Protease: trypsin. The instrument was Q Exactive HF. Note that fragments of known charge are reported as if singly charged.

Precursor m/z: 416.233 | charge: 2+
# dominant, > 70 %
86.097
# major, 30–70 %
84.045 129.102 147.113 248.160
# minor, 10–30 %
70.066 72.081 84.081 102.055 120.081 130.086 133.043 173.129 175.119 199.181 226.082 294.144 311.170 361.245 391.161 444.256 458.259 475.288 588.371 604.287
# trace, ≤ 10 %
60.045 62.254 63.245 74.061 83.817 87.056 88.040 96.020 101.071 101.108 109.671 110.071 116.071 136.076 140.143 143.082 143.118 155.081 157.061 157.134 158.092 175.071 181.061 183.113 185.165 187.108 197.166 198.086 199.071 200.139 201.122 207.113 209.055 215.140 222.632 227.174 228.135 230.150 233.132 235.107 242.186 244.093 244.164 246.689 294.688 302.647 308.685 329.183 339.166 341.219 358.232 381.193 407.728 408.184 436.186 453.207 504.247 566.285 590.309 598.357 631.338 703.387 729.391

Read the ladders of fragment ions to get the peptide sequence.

A precursor at m/z 416.233 with charge 2+ means a neutral mass of 830.451 Da.

y-ion series, C-terminus onward, starting at 19.018 (water plus a proton):
y1 147.113: +128.095 = K
y2 248.160: +101.047 = T
y3 361.245: +113.085 = L/I
y4 475.288: +114.043 = N
y5 588.371: +113.083 = L/I
Last y ion to whole peptide (MH+): 243.09 = a mass that would fit D + Q, or E + N, or G + W

Reading, N- to C-terminus: [243.09 Da]LNLTK (unresolved stretches are given as masses). I and L are not distinguished.

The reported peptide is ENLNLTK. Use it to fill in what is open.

243.09 = EN (calculated 243.086)
The peptide's calculated mass is 830.450 Da.

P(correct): 98%
What each peak is: 74.06 (imm(T)) | 84.05 (imm(E-H2O)) | 84.08 (imm(K-NH3)) | 86.10 (imm(L/I)) | 87.06 (imm(N)) | 101.11 (imm(K)) | 102.06 (a1) | 129.10 (y1-H2O) | 130.09 (y1-NH3) | 147.11 (y1) | 226.08 (b2-H2O) | 230.15 (y2-H2O) | 244.09 (b2) | 248.16 (y2) | 294.69 (y5++) | 329.18 (a3) | 339.17 (b3-H2O) | 341.22 (int LNL) | 361.25 (y3) | 453.21 (b4-H2O) | 458.26 (y4-NH3) | 475.29 (y4) | 588.37 (y5)